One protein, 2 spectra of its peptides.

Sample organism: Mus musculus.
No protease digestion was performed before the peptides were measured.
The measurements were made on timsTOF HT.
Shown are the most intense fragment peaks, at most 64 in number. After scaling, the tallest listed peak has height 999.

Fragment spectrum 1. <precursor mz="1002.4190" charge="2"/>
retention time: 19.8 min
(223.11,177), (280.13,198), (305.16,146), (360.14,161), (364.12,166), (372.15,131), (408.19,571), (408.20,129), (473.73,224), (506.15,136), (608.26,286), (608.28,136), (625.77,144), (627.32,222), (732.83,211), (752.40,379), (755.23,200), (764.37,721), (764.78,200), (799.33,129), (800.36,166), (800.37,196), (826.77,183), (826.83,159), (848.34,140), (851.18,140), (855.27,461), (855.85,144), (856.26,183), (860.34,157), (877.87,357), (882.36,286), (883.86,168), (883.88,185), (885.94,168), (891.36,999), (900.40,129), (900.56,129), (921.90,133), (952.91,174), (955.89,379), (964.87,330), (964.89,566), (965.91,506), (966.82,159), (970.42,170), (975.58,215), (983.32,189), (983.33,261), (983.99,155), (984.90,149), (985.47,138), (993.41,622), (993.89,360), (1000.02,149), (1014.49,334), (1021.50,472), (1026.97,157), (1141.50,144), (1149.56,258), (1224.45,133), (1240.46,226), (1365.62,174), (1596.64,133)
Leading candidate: DSSDSM(ox)DTGAGSIREAGGAFG (confidence 99%)
Peak labels: y2 at 223.11; y5 at 408.19; y7 at 608.26; y8 at 764.37; y11 at 1021.50; y13 at 1149.56; y15 at 1365.62; y17++ at 800.36; b8 at 855.27; b10 at 983.33; b13 at 1240.46; b16 at 1596.64; b18++ at 855.85; b19++ at 891.36; b20++ at 964.89; b19-H2O++ at 882.36; b20-H2O++ at 955.89; p-CH4SO++ at 970.42; p-H2O++ at 993.41; p-NH3++ at 993.89; internal M(ox)DT at 364.12

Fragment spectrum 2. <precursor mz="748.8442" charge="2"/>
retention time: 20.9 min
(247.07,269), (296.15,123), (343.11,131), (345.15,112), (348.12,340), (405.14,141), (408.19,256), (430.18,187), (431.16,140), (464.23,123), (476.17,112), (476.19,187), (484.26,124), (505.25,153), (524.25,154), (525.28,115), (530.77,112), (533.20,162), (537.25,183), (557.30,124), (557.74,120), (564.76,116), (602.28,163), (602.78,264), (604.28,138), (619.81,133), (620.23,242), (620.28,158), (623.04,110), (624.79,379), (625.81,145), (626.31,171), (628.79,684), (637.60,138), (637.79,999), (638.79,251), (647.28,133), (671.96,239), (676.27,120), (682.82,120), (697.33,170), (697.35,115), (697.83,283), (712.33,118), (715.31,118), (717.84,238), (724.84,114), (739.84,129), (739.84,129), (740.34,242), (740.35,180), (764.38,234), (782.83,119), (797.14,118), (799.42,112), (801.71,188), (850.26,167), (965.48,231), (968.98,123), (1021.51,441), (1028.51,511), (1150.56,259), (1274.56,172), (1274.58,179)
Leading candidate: MDTGAGSIREAGGAFG (confidence 99%)
Peak labels: y5 at 408.19; y8 at 764.38; y11 at 1021.51; y14++ at 625.81; b2 at 247.07; b3 at 348.12; b4 at 405.14; b5 at 476.19; b6 at 533.20; b7 at 620.23; b13++ at 602.28; b14 at 1274.58; b14++ at 637.79; b8-H2O at 715.31; b12-H2O++ at 564.76; b14-H2O++ at 628.79; p-H2O++ at 739.84; p-NH3++ at 740.34

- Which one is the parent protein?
  ATPase inhibitor, mitochondrial (Atp5if1, O35143).

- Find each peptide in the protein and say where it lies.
  DSSDSMDTGAGSIREAGGAFG (28-48), MDTGAGSIREAGGAFG (33-48).

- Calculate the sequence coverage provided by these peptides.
  21 of the 106 residues, or 20%.